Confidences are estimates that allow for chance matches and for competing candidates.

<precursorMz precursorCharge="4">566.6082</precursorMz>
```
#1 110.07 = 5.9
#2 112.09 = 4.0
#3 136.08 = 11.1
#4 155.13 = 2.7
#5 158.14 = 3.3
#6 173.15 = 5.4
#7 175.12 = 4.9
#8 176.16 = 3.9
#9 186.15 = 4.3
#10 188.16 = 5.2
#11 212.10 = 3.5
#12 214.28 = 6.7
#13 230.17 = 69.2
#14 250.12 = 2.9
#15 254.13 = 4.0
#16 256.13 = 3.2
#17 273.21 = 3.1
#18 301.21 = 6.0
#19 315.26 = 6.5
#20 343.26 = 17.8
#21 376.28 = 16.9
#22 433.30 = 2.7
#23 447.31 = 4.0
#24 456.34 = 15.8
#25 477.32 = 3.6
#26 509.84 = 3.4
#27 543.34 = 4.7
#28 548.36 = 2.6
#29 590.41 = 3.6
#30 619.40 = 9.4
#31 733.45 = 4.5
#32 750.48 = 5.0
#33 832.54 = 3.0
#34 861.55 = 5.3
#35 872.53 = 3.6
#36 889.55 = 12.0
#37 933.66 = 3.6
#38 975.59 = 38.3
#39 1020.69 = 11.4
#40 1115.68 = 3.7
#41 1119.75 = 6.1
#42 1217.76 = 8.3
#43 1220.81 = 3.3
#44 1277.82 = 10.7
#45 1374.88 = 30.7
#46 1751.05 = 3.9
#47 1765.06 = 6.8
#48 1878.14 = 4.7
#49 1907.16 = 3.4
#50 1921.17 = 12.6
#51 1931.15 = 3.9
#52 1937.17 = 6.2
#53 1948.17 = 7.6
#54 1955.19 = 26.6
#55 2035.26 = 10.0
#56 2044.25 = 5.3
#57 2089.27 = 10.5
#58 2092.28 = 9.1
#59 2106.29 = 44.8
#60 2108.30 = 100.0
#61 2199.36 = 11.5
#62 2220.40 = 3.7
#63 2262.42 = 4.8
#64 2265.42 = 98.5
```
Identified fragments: cleaved tag = 230.17, y9 = 1374.88, b1 = 343.26, y1 = 376.28, b2 = 456.34, y13 = 1921.17, b5 = 889.55, y5 = 1020.69, immonium Y = 136.08, y8 = 1277.82, b3 = 619.40, a1 = 315.26, y6 = 1119.75, a5 = 861.55, b4 = 733.45, immonium R-NH3 = 112.09, b5-NH3 = 872.53, y4 = 933.66, y7 = 1220.81, int(PGT) = 256.13
Potential peptides: {"(tmt)-LLYNRPGTVSSLK(tmt)K(tmt)": "99%"}
PTMs: a TMT 6/10/11-plex tag on the N-terminus, a TMT 6/10/11-plex tag on K13 and a TMT 6/10/11-plex tag on K14
Theoretical neutral mass: 2262.4032 Da
Error: +0.2 ppm
Share of listed intensity explained: 34%
Backbone bonds with an ion: 11 of 13
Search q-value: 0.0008
Protein match: Protein DEK (DEK, P35659)
Location: 112-125
Species: Homo sapiens
Precursor neutral mass: 2262.404 Da
Residues the ladder does not order: S11-K13

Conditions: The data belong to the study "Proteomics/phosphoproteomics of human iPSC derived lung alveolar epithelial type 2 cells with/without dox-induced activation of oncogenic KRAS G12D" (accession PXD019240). Taxonomy: Homo sapiens. Sample details: strain: iPSC line with NKX2-1 GFP and SFTPC tdTomato reporters; material: iPSC-derived alveolar epithelial type 2 cells; genotype: doxycycline-inducible KRAS G12D in AAVS1; extract: whole proteome; tmt mix: doxycycline vs vehicle. The proteins were cleaved with trypsin. The data come from Q Exactive HF-X. Fragments with a clear isotope pattern were recalculated as singly charged ions.